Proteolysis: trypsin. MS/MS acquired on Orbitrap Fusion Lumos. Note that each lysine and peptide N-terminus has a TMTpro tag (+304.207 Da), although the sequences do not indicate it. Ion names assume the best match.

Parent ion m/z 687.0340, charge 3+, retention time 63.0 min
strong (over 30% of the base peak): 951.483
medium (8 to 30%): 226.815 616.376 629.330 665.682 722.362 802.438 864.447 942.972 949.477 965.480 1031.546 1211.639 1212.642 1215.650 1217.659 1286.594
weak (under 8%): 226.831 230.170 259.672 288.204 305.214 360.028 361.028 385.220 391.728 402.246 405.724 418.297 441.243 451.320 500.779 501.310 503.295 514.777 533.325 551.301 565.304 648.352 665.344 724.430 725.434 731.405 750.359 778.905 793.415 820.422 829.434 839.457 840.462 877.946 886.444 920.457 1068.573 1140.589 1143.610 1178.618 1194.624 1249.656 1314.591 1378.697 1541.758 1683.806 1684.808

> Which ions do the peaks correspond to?
288.20	y2
402.25	y3
503.30	y4
616.38	y5
731.41	y6
802.44	y7
1031.55	y9
1178.62	y10
1249.66	y11
1378.70	y12
1541.76	y13
259.67	b2(2+)
405.72	b4(2+)
441.24	b5(2+)
514.78	b6(2+)
565.30	b7(2+)
629.33	b8(2+)
722.36	b10(2+)
778.91	b11(2+)
829.43	b12(2+)
886.44	b13(2+)
385.22	y3-NH3
501.31	b2-NH3
793.42	b4-NH3
864.45	b5-NH3
820.42	b12-H2O(2+)
877.95	b13-NH3(2+)
305.21	cleaved tag

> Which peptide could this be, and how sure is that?
GRYQ(+0.98)AFTQADLTNLR (firm, 98%)

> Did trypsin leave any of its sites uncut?
1, on the C-terminal side of R2.

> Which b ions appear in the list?
b2, b4, b5, b6, b7, b8, b10, b11, b12 and b13.